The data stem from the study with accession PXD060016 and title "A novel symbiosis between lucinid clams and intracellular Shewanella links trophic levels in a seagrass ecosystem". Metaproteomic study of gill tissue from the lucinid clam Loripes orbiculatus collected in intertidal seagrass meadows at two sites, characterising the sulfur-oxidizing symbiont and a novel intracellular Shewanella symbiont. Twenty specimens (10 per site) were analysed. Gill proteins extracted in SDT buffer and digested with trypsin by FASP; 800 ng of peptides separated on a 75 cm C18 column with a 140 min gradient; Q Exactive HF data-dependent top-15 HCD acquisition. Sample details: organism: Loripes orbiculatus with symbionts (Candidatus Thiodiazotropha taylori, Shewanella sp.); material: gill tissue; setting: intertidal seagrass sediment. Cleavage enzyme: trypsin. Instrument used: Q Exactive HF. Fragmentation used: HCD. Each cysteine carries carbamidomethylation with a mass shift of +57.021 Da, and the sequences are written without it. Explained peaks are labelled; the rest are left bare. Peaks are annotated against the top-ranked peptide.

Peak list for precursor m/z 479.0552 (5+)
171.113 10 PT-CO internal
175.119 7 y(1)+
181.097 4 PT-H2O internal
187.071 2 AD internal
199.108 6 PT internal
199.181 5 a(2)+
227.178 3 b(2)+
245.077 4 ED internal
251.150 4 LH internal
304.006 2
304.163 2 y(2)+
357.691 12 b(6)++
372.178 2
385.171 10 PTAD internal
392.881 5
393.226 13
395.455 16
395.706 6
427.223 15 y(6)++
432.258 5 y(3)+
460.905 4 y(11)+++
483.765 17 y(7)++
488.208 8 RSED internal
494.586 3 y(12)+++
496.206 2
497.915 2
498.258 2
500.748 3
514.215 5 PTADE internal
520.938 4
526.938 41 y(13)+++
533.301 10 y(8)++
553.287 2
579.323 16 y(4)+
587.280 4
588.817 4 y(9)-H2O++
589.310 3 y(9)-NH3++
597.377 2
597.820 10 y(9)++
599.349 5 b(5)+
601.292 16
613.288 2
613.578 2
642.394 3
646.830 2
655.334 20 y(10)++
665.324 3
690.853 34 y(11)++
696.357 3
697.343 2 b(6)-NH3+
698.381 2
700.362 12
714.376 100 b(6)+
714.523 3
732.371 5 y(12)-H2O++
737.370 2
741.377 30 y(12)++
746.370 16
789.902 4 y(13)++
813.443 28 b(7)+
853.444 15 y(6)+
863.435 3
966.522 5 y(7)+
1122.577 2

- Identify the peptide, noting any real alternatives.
  #1 LLRSEDVPTADEVLHHFKER (confident)

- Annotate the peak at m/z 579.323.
  It is y(4)+ at m/z 579.323: the last 4 residues (FKER), charge 1+.

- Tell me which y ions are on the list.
  y1, y2, y3, y4, y6, y7, y8, y9, y10, y11, y12 and y13.

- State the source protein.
  NAD(P)-binding protein (JAZ07_22905, A0A9E4N7X0, Candidatus Thiodiazotropha), residues 550 to 569 (shared; other genes: 2).